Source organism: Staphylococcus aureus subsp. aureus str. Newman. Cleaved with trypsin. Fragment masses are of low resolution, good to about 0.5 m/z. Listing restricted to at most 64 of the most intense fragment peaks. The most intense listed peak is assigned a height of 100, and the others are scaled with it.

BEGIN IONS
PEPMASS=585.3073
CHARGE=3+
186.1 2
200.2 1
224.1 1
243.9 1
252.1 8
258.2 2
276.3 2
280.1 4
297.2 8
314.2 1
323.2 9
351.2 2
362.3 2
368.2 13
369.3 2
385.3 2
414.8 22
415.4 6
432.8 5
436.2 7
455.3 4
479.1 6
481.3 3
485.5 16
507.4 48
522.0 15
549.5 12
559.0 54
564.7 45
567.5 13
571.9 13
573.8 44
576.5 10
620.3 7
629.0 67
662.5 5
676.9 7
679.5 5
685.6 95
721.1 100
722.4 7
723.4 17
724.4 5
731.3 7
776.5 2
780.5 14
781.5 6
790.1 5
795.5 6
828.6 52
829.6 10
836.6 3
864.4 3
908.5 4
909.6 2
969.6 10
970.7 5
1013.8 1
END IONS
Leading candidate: [+57.0215]-QQALNEGKPENIVEK [75%]; else another sequence or form [25%]
Observed mass: 1752.900 Da
Annotation: 186.1: b1; 297.2: b2-NH3; 368.2: b3-NH3; 369.3: b3-NH3 13C; 385.3: b3; 414.8: y7(2+); 479.1: y8(2+); 507.4: y9(2+); 571.9: y10(2+); 629.0: y11(2+); 685.6: y12(2+); 721.1: y13(2+); 723.4: b6-H2O; 780.5: b7-H2O; 781.5: b7-H2O 13C; 795.5: b14-H2O(2+); 828.6: y7; 829.6: y7 13C; 908.5: b8-H2O; 909.6: b8-H2O 13C